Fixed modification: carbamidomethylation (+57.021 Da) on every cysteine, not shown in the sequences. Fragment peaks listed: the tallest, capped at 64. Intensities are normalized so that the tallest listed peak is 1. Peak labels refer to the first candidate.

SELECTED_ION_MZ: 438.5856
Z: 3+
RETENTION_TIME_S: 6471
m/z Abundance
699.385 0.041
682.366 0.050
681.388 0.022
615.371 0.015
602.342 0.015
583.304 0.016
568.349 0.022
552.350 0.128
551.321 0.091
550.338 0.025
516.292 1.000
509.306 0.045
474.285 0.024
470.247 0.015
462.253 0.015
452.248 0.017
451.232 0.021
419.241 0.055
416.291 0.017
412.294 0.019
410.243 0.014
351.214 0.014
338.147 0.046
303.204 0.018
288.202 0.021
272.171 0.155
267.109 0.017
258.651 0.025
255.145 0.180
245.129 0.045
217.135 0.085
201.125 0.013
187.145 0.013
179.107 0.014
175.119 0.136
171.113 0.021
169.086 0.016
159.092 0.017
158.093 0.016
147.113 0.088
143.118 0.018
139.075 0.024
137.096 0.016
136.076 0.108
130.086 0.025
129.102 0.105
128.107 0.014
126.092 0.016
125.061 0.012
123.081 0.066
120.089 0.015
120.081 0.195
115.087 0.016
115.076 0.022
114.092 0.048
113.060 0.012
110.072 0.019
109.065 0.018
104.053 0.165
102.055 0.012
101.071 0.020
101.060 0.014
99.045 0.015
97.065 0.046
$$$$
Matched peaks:
M immonium	104.053
F immonium	120.081
a1	143.118
y1-17	158.093
b1	171.113
y1	175.119
internal PF-28	217.135
internal PF	245.129
y2-17	255.145
y4^2	258.651
y2	272.171
y3	419.241
y4	516.292
b5-18	550.338
b5-17	551.321
b5	568.349
y5	615.371
b6-18	681.388
b6-17	682.366
b6	699.385
Top hit: (ac)-KLAVNMVPFPR
Est. probability: 60%
Precursor neutral mass: 1312.735 Da

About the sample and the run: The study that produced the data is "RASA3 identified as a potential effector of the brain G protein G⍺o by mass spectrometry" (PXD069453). Organism(s): Mus musculus. Recorded for this sample: material: whole brain lysate immunoprecipitate; treatment: anti-Gαo IP, GDP; dose: 100 µM nucleotide; extract: gel plug in-gel tryptic digest. The protein sample was treated with trypsin for digestion. Measured on Q Exactive Plus.